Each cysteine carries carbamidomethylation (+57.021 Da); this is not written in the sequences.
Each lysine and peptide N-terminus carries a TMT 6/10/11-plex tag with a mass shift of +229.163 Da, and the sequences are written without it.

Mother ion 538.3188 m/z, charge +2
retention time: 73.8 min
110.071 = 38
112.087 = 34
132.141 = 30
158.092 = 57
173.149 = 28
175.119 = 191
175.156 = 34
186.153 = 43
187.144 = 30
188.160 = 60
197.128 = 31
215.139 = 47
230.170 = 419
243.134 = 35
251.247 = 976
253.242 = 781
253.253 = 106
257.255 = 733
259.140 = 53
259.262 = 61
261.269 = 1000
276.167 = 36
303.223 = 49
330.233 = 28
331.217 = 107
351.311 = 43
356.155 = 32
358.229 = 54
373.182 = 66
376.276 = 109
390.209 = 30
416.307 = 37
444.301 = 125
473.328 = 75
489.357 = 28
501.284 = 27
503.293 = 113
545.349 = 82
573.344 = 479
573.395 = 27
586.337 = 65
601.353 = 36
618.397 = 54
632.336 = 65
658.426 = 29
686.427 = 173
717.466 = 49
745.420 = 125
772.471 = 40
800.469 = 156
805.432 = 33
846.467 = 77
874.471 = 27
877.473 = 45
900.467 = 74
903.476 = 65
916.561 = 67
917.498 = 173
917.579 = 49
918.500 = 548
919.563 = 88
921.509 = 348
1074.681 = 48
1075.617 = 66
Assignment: TLEINTR
ID confidence: very high, 99%
Mods: only the fixed ones | Calculated mass: 1074.6236 Da | Mass error: -0.5 ppm | Explained intensity: 28% | Neutral mass: 1074.623 Da | Residues the ladder does not order: none
Peak annotations: 573.344: b3, 230.170: cleaved tag, 175.119: y1, 686.427: b4, 800.469: b5, 444.301: b2, 745.420: y6, 503.293: y4, 331.217: b1, 545.349: a3, 373.182: y3-NH3, 632.336: y5, 158.092: y1-NH3, 259.140: y2-NH3, 303.223: a1, 772.471: a5, 416.307: a2, 276.167: y2, 112.087: imm. R-NH3, 390.209: y3

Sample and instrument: Taxonomy: Mytilus galloprovincialis. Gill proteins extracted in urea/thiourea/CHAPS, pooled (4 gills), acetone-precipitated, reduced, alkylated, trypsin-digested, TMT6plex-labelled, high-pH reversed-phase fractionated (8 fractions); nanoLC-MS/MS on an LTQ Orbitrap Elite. Conditions of this sample: run type: fraction series; material: gills; mixed conditions: control, solvent control (acetone) and TDCPP 10 µg/L at 7 and 28 days; extract: high pH reversed-phase peptide fraction; fraction: fraction 4. The peptides result from digestion with trypsin. Instrument = LTQ Orbitrap Elite.